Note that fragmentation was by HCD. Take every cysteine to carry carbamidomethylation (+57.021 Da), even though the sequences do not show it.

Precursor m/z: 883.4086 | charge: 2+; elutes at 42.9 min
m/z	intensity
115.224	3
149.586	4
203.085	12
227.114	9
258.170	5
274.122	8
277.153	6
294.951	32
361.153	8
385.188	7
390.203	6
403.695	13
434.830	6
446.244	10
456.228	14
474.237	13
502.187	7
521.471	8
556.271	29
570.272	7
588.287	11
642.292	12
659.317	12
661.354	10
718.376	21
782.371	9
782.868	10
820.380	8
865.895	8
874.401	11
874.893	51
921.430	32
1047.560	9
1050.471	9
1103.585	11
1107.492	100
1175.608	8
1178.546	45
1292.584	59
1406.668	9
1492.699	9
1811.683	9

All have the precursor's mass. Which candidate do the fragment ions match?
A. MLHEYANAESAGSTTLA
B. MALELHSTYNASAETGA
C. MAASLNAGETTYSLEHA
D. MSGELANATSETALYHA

Answer C: MAASLNAGETTYSLEHA.

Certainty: secure
Matched peaks:
  203.085 b_2
  227.114 y_2
  274.122 b_3
  361.153 b_4
  446.244 a_5
  456.228 b_5-H2O
  474.237 b_5
  556.271 y_5
  570.272 b_6-H2O
  588.287 b_6
  642.292 b_7-NH3
  659.317 b_7
  782.371 y_15^2+
  782.868 y_15^2+ iso1
  820.380 y_7
  874.401 p-H2O^2+
  874.893 p-NH3^2+
  921.430 y_8
  1050.471 y_9
  1107.492 y_10
  1178.546 y_11
  1292.584 y_12
  1492.699 y_14